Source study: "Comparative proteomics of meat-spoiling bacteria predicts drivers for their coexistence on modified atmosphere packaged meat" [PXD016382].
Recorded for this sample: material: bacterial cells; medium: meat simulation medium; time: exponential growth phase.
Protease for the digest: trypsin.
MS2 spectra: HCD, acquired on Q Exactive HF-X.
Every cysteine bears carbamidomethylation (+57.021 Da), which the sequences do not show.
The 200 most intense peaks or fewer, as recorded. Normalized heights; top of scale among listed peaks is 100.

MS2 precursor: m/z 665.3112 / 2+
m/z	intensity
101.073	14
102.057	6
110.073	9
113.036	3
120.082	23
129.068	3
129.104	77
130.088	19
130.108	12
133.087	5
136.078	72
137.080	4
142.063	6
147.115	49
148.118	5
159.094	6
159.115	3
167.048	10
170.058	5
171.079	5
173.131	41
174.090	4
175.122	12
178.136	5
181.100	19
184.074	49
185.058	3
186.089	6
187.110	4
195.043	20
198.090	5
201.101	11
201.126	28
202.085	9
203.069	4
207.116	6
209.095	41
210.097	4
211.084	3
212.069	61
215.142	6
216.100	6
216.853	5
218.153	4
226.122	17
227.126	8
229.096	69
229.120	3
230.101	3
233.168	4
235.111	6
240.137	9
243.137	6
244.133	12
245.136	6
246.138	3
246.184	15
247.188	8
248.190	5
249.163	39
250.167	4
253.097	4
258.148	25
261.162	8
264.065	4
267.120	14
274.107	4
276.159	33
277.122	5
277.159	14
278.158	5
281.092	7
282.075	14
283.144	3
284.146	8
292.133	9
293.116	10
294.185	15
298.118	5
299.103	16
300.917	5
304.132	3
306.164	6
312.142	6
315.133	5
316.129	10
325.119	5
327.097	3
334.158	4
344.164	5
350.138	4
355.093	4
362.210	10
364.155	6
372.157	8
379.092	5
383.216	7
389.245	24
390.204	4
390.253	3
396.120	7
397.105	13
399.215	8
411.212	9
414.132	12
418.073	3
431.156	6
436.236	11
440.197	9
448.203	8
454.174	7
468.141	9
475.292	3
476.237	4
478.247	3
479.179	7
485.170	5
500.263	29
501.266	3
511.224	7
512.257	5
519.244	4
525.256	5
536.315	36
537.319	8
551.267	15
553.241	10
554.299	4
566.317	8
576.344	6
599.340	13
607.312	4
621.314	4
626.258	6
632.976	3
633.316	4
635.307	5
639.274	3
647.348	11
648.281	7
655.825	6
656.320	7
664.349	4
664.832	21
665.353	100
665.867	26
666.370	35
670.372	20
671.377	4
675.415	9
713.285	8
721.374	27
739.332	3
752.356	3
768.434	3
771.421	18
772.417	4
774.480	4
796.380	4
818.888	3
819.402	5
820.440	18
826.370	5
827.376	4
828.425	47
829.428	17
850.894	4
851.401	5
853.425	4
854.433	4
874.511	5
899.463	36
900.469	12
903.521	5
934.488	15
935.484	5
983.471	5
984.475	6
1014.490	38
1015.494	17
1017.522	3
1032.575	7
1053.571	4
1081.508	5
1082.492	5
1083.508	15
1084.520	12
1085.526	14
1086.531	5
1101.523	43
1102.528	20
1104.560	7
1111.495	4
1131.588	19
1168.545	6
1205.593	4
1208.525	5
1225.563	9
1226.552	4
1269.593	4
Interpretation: NNSDAYEFIEK (confident)
Molecular formula: C58H84N14O22 | Calculated monoisotopic mass: 1328.5885 Da | Precursor error: +14.6 ppm | Matched intensity: 45% | Taxon: Carnobacterium divergens | Neutral mass: 1328.608 Da
Fragment annotation: E immonium 102.057 | F immonium 120.082 | y1-H2O 129.104 | y1-NH3 130.088 | y1-H2O iso1 130.108 | Y immonium 136.078 | Y immonium iso1 137.080 | y1 147.115 | y1 iso1 148.118 | int NS-CO 174.090 | int NS-H2O 184.074 | int SD-H2O 185.058 | a2 201.101 | int NS 202.085 | int SD 203.069 | int AY-CO 207.116 | b2-H2O 211.084 | b2-NH3 212.069 | int IE-CO 215.142 | b2 229.096 | b2 iso1 230.101 | int FI-CO 233.168 | int AY 235.111 | int IE 243.137 | y2-H2O 258.148 | int FI 261.162 | int SDA 274.107 | y2 276.159 | int EF 277.122 | int YE 293.116 | b3-H2O 298.118 | b3-NH3 299.103 | b3 316.129 | int DAY 350.138 | int AYE 364.155 | y3 389.245 | y3 iso1 390.253 | b4-NH3 414.132 | b4 431.156 | b5-NH3 485.170 | int AYEF 511.224 | y4 536.315 | y4 iso1 537.319 | y9²⁺ 551.267 | y5-H2O 647.348 | y6 828.425 | y6 iso1 829.428 | y7 899.463 | y7 iso1 900.469 | y8 1014.490 | y8 iso1 1015.494 | y9-H2O 1083.508 | y9-H2O iso1 1084.520 | y9-H2O iso2 1085.526 | y9-H2O iso3 1086.531 | y9 1101.523 | y9 iso1 1102.528